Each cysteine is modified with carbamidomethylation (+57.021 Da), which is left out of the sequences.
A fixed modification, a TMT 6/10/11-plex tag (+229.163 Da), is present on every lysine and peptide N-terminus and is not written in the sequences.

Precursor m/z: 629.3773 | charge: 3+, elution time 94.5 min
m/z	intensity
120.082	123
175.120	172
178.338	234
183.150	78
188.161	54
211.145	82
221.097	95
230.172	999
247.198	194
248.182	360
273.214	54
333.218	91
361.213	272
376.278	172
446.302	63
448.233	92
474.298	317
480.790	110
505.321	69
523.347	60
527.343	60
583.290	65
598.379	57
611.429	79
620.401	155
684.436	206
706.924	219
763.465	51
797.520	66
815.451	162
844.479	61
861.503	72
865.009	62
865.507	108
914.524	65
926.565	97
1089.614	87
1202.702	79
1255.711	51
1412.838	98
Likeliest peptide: MLPLLEVAEKER 99%
PTMs: only the fixed ones; Elemental formula: C79[13C]8H150N18[15N]2O23S; Intensity explained: 55%; Bond coverage: 7 of 11
Peak annotations: 175.120 -> y1, 230.172 -> intact tag, 333.218 -> a1, 361.213 -> b1, 446.302 -> a2, 474.298 -> b2, 480.790 -> y6 2+, 684.436 -> b4, 706.924 -> y10 2+, 763.465 -> y11 2+, 797.520 -> b5, 844.479 -> y5-NH3, 861.503 -> y5, 926.565 -> b6, 1089.614 -> y7, 1202.702 -> y8, 1412.838 -> y10

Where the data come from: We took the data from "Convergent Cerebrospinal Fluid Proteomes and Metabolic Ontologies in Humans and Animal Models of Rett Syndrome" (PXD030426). Species in the dataset: Homo sapiens and Rattus norvegicus. Digest: trypsin. Mass spectrometer: Orbitrap Fusion Lumos. Fragmentation method: HCD.